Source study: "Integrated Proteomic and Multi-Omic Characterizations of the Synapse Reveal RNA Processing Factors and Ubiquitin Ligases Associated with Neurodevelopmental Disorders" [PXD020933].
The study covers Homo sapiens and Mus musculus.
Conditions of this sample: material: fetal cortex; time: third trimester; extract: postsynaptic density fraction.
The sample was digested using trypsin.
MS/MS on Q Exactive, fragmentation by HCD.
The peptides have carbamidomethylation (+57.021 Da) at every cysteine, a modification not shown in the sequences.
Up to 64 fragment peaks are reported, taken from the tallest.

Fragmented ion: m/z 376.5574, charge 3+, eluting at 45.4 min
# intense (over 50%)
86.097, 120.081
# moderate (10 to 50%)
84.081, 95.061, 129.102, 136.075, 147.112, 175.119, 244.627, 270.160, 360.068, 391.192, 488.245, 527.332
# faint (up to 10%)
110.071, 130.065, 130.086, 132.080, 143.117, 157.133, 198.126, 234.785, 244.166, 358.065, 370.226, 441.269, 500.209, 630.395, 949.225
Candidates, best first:
* KLVWIPSER	confident
Molecular formula: C53H86N14O13
Theoretical neutral mass: 1126.6499 Da
Precursor mass error: +0.4 ppm
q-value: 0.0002
Order not fixed by the main ion series: K1-W4, S7-E8
Matched peaks: 86.097 (L/I immonium), 488.245 (y4+), 84.081 (K-NH3 immonium), 244.627 (y4++), 175.119 (y1+), 391.192 (y3+), 527.332 (b4+)